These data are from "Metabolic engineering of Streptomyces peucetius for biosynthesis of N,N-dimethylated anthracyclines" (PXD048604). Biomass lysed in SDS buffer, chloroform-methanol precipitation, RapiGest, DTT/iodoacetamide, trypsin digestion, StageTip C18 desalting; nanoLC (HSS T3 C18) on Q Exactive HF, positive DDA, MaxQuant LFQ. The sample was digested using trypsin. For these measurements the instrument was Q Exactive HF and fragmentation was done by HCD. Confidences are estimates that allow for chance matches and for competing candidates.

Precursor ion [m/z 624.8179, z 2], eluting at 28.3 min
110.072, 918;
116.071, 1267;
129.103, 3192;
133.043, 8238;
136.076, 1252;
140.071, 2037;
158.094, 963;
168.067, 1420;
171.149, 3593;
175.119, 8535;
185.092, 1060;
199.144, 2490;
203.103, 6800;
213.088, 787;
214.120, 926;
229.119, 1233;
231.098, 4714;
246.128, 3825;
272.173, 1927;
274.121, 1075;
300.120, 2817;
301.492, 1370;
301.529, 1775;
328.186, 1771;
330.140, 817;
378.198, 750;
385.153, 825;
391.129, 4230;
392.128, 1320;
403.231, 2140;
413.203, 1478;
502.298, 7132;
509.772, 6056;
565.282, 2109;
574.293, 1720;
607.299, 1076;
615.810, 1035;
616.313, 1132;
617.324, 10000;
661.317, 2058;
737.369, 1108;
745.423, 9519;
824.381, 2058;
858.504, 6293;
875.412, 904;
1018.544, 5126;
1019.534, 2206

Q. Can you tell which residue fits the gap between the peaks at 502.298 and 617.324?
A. The gap comes to 115.026. The residue that fits is aspartate (D), residue mass 115.027.

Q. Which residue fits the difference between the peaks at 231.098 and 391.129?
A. The distance between the peaks is 160.031, which fits the residue mass of cysteine (C) with carbamidomethylation, 160.031.

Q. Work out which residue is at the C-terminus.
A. That is arginine (R).

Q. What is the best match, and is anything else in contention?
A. TEC[Carbamidomethyl]LKDVVER (99%)

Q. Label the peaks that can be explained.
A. 175.119 = y1 +R, 403.231 = y3 +VE, 502.298 = y4 +V, 617.324 = y5 +D, 745.423 = y6 +K, 858.504 = y7 +L, 1018.544 = y8 +C[Carbamidomethyl], 509.772 = y8^2+, 574.293 = y9^2+ +E, 231.098 = b2 +TE, 391.129 = b3 +C[Carbamidomethyl], 158.094 = y1-NH3, 213.088 = b2-H2O, 203.103 = a2, 615.810 = parent-H2O^2+, 171.149 = internal VV-CO, 199.144 = internal VV, 229.119 = internal VE, 246.128 = internal C[Carbamidomethyl]L-CO, 274.121 = internal C[Carbamidomethyl]L, 328.186 = internal VVE, 133.043 = imm. C(cam), 616.313 = parent-H2O^2+ isotope

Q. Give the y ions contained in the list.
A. y1, y3, y4, y5, y6, y7, y8 and y9.